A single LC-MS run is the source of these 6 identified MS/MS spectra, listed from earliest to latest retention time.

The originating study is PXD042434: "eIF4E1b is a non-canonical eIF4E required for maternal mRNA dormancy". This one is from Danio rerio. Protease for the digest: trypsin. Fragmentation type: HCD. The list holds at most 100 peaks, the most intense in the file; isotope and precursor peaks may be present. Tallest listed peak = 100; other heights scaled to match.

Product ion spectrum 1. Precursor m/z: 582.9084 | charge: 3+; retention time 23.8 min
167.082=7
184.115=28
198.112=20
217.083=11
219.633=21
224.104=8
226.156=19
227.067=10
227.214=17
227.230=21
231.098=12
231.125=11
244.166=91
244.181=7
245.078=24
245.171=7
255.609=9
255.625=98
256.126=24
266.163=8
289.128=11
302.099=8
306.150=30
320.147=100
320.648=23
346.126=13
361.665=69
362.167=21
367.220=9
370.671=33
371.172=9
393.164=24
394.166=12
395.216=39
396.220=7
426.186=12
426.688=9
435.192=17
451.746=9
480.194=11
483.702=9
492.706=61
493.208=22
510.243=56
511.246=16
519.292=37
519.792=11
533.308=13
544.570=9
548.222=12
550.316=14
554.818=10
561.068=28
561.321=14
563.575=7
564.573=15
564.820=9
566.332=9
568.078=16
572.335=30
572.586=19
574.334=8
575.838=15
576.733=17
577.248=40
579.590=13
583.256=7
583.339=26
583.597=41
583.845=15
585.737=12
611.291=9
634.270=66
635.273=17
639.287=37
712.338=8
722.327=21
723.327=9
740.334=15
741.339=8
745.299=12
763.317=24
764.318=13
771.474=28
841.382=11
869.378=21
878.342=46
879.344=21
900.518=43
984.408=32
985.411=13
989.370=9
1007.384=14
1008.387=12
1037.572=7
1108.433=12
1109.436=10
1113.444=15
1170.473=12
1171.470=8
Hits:
  RTHDETEDEGPSC[+45.9877]PK - 0.90
What each peak is:
244.166 → y2
393.164 → y3
480.194 → y4
577.248 → y5
289.128 → y5^2+
634.270 → y6
763.317 → y7
878.342 → y8
1007.384 → y9
1108.433 → y10
395.216 → b3
198.112 → b3^2+
510.243 → b4
255.625 → b4^2+
639.287 → b5
320.147 → b5^2+
740.334 → b6
370.671 → b6^2+
869.378 → b7
435.192 → b7^2+
984.408 → b8
492.706 → b8^2+
1113.444 → b9
1170.473 → b10
585.737 → b10^2+
226.156 → y2-18
745.299 → y7-18
989.370 → y9-18
722.327 → b6-18
361.665 → b6-18^2+
426.186 → b7-18^2+
483.702 → b8-18^2+
548.222 → b9-18^2+
576.733 → b10-18^2+
367.220 → a3
611.291 → a5
712.338 → a6
841.382 → a7
217.083 → internal DE-28
227.067 → internal DE-18
231.098 → internal ET
245.078 → internal DE
302.099 → internal DEG
346.126 → internal DET
245.171 → y2 iso1
256.126 → b4^2+ iso1
320.648 → b5^2+ iso1
362.167 → b6-18^2+ iso1
371.172 → b6^2+ iso1
394.166 → y3 iso1
396.220 → b3 iso1
426.688 → b7-18^2+ iso1
493.208 → b8^2+ iso1
511.246 → b4 iso1
635.273 → y6 iso1
723.327 → b6-18 iso1
741.339 → b6 iso1
764.318 → y7 iso1
879.344 → y8 iso1
985.411 → b8 iso1
1008.387 → y9 iso1
1109.436 → y10 iso1
1171.470 → b10 iso1

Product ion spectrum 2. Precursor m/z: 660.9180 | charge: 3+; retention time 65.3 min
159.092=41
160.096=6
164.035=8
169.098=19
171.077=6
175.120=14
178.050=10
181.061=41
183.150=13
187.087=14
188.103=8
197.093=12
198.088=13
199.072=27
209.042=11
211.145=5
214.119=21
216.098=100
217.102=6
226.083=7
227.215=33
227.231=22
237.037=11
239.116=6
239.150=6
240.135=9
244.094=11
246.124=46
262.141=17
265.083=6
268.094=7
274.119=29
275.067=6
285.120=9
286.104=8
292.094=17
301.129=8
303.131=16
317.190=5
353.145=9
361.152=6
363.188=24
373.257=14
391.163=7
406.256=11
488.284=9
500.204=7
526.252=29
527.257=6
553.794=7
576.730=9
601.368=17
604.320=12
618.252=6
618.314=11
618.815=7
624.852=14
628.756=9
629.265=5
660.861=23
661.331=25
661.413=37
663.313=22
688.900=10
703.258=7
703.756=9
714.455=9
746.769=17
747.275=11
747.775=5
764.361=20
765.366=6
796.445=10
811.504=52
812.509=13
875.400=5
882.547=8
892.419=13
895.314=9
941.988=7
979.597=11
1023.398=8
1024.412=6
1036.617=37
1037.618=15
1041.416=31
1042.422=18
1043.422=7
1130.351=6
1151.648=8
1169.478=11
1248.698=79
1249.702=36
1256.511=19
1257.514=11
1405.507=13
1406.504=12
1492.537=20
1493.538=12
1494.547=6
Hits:
  SQSWSC[+45.9877]SQC[+45.9877]QTHYTDK - 0.90
What each peak is:
262.141 → y2
363.188 → y3
526.252 → y4
663.313 → y5
764.361 → y6
892.419 → y7
1041.416 → y8
1169.478 → y9
1256.511 → y10
628.756 → y10^2+
1405.507 → y11
703.258 → y11^2+
1492.537 → y12
746.769 → y12^2+
216.098 → b2
303.131 → b3
875.400 → y7-17
1023.398 → y8-18
576.730 → y9-17^2+
198.088 → b2-18
199.072 → b2-17
285.120 → b3-18
286.104 → b3-17
188.103 → a2
361.152 → internal SWS
159.092 → W immonium
160.096 → W immonium iso1
217.102 → b2 iso1
527.257 → y4 iso1
703.756 → y11^2+ iso1
747.275 → y12^2+ iso1
747.775 → y12^2+ iso2
765.366 → y6 iso1
1042.422 → y8 iso1
1043.422 → y8 iso2
1257.514 → y10 iso1
1406.504 → y11 iso1
1493.538 → y12 iso1
1494.547 → y12 iso2

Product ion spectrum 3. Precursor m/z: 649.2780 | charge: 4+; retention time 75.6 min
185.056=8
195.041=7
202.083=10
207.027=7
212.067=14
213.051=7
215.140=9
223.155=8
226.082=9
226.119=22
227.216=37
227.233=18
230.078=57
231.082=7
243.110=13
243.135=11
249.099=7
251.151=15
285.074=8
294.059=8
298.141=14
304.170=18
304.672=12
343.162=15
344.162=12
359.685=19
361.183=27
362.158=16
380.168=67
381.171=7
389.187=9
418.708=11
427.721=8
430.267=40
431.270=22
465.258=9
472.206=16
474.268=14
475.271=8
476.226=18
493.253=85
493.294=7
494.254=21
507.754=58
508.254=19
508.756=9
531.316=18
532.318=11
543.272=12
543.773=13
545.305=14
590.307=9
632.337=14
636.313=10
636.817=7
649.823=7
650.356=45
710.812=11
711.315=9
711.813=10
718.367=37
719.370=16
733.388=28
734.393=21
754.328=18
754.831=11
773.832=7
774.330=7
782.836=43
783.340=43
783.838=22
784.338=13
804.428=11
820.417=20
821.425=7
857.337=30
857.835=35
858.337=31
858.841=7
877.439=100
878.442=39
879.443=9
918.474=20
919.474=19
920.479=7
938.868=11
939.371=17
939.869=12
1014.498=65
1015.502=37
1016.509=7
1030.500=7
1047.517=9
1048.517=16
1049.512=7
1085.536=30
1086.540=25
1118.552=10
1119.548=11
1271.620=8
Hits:
  NQHIPQYC[+45.9877]GSC[+45.9877]WAHGSTSALADR - 0.90
What each peak is:
361.183 → y3
474.268 → y4
545.305 → y5
632.337 → y6
733.388 → y7
820.417 → y8
877.439 → y9
1014.498 → y10
507.754 → y10^2+
1085.536 → y11
543.272 → y11^2+
1271.620 → y12
636.313 → y12^2+
710.812 → y13^2+
754.328 → y14^2+
782.836 → y15^2+
857.337 → y16^2+
938.868 → y17^2+
243.110 → b2
380.168 → b3
493.253 → b4
590.307 → b5
718.367 → b6
359.685 → b6^2+
773.832 → y15-18^2+
226.082 → b2-17
362.158 → b3-18
476.226 → b4-17
465.258 → a4
207.027 → internal C[+45.9877]G
223.155 → internal HI-28
226.119 → internal PQ
251.151 → internal HI
294.059 → internal C[+45.9877]GS
381.171 → b3 iso1
475.271 → y4 iso1
494.254 → b4 iso1
508.254 → y10^2+ iso1
508.756 → y10^2+ iso2
543.773 → y11^2+ iso1
636.817 → y12^2+ iso1
711.315 → y13^2+ iso1
711.813 → y13^2+ iso2
719.370 → b6 iso1
734.393 → y7 iso1
754.831 → y14^2+ iso1
774.330 → y15-18^2+ iso1
783.340 → y15^2+ iso1
783.838 → y15^2+ iso2
784.338 → y15^2+ iso3
821.425 → y8 iso1
857.835 → y16^2+ iso1
858.337 → y16^2+ iso2
858.841 → y16^2+ iso3
878.442 → y9 iso1
879.443 → y9 iso2
939.371 → y17^2+ iso1
939.869 → y17^2+ iso2
1015.502 → y10 iso1
1016.509 → y10 iso2
1086.540 → y11 iso1

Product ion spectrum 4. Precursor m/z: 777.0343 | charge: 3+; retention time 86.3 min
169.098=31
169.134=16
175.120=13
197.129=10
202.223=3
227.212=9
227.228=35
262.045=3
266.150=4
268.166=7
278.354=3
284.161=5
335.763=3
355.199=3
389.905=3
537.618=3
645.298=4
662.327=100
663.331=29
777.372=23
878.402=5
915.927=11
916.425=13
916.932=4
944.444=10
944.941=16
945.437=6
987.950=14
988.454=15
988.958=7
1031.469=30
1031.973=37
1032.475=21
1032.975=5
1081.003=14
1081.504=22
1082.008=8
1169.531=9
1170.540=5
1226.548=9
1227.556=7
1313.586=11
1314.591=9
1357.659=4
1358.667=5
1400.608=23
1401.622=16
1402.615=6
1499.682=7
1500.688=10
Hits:
  APVSSGPAC[+45.9877]RPPWVTDPGFADR - 0.90
What each peak is:
175.120 → y1
662.327 → y6
878.402 → y8
1357.659 → y12
915.927 → y16^2+
944.444 → y17^2+
987.950 → y18^2+
1031.469 → y19^2+
1081.003 → y20^2+
169.098 → b2
268.166 → b3
355.199 → b4
645.298 → y6-17
169.134 → internal PV-28
197.129 → internal PV
266.150 → internal PVS-18
284.161 → internal PVS
663.331 → y6 iso1
916.425 → y16^2+ iso1
916.932 → y16^2+ iso2
944.941 → y17^2+ iso1
945.437 → y17^2+ iso2
988.454 → y18^2+ iso1
988.958 → y18^2+ iso2
1031.973 → y19^2+ iso1
1032.475 → y19^2+ iso2
1032.975 → y19^2+ iso3
1081.504 → y20^2+ iso1
1082.008 → y20^2+ iso2
1358.667 → y12 iso1

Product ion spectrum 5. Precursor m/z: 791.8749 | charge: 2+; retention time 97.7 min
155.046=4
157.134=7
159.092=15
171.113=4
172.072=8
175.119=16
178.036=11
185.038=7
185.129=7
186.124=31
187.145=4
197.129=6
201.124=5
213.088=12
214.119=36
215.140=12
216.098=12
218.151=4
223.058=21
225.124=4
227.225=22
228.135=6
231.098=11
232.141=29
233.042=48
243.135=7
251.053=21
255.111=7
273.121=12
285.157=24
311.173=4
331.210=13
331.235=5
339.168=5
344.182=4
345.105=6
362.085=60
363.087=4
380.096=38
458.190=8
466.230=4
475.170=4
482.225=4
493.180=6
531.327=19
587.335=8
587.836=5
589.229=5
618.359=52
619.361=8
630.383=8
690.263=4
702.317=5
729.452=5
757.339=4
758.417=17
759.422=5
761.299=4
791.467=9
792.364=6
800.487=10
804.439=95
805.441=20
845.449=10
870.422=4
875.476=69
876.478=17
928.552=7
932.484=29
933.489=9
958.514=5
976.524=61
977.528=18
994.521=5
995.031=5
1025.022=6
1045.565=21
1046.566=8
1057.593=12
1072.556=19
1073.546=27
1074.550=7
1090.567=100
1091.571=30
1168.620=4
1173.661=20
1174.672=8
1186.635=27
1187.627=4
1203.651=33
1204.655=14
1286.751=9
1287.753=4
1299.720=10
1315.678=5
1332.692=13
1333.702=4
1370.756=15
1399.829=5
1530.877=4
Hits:
  C[+45.9877]TELNTAWSSLVGR - 0.90
What each peak is:
175.119 → y1
232.141 → y2
331.210 → y3
531.327 → y5
618.359 → y6
804.439 → y7
875.476 → y8
976.524 → y9
1090.567 → y10
1203.651 → y11
1332.692 → y12
251.053 → b2
380.096 → b3
493.180 → b4
958.514 → y9-18
1072.556 → y10-18
1073.546 → y10-17
1186.635 → y11-17
1315.678 → y12-17
233.042 → b2-18
362.085 → b3-18
475.170 → b4-18
690.263 → b6-18
761.299 → b7-18
223.058 → a2
201.124 → internal SL
213.088 → internal TE-18
215.140 → internal EL-28
216.098 → internal NT
225.124 → internal EL-18
228.135 → internal LN
231.098 → internal TE
243.135 → internal EL
344.182 → internal TEL
159.092 → W immonium
363.087 → b3-18 iso1
619.361 → y6 iso1
805.441 → y7 iso1
876.478 → y8 iso1
977.528 → y9 iso1
1074.550 → y10-17 iso1
1091.571 → y10 iso1
1204.655 → y11 iso1
1333.702 → y12 iso1

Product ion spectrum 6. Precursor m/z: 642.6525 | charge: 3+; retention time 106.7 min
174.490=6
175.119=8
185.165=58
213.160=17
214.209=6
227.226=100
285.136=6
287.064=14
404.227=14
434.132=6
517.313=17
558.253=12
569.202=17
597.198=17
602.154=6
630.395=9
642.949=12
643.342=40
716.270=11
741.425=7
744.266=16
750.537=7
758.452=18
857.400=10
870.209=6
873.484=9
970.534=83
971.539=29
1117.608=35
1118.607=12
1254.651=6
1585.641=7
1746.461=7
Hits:
  VLFYC[+45.9877]HFPDQLLTQR - 0.90
What each peak is:
175.119 → y1
404.227 → y3
517.313 → y4
630.395 → y5
758.452 → y6
873.484 → y7
970.534 → y8
1117.608 → y9
857.400 → y13^2+
213.160 → b2
741.425 → y6-17
185.165 → a2
285.136 → internal HF
287.064 → internal C[+45.9877]H
434.132 → internal C[+45.9877]HF
597.198 → internal FYC[+45.9877]H
971.539 → y8 iso1
1118.607 → y9 iso1